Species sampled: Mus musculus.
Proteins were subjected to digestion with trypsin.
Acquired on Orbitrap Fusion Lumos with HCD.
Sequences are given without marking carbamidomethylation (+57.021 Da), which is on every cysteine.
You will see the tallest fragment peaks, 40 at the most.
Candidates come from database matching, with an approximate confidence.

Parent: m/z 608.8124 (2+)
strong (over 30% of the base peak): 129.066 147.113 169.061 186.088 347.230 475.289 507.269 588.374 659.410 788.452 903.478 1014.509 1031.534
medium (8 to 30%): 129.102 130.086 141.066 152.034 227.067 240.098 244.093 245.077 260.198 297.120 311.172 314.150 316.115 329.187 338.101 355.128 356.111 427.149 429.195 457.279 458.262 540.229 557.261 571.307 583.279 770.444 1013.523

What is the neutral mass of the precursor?
That works out to 1215.610 Da: (m/z − 1.00728) × 2.

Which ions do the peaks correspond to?
y1 +K (147.113), y2 +L (260.198), y3 +S (347.230), y4 +Q (475.289), y5 +L (588.374), y6 +A (659.410), y7 +E (788.452), y8 +D (903.478), y9 +Q (1031.534), b2 +GQ (186.088), b3 +Q (314.150), y1-H2O (129.102), y1-NH3 (130.086), y4-H2O (457.279), y4-NH3 (458.262), y7-H2O (770.444), y9-H2O (1013.523), y9-NH3 (1014.509), y9-H2O 2+ (507.269), b2-NH3 (169.061), b3-NH3 (297.120), int. DE-H2O (227.067), int. QD (244.093), int. DE (245.077), int. DEA (316.115), int. DEAL (429.195)

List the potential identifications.
GQQDEALQSLK
Certainty: 0.99

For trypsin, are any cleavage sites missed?
Missed sites: 0.